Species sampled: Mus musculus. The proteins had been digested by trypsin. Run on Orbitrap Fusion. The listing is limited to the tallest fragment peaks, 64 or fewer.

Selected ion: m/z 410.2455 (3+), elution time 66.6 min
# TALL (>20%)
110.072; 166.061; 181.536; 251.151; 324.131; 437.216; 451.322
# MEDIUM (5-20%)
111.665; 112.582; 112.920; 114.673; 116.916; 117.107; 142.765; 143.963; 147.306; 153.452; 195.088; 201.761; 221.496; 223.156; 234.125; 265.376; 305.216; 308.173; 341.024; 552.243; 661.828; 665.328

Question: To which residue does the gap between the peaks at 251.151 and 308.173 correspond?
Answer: It works out to 57.022, which fits glycine (G) (residue mass 57.021).

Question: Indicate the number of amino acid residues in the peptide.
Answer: Length: 8 residues.

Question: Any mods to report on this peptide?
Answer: Yes, the peptide has a TMTpro tag on K8.

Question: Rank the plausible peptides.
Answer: IHGEIDIK[TMTpro]
Estimated confidence: high
Other contenders: none in contention

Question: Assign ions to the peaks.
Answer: 110.072 (Imm-H), 195.088 (internal HG), 223.156 (a2), 251.151 (b2), 305.216 (tag ion), 308.173 (b3), 324.131 (internal HGE), 437.216 (b4), 451.322 (y1), 665.328 (b6)

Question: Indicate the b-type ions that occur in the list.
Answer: b2, b3, b4 and b6.

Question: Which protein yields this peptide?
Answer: Synapsin-1 (Syn1, O88935), residues 135 to 142.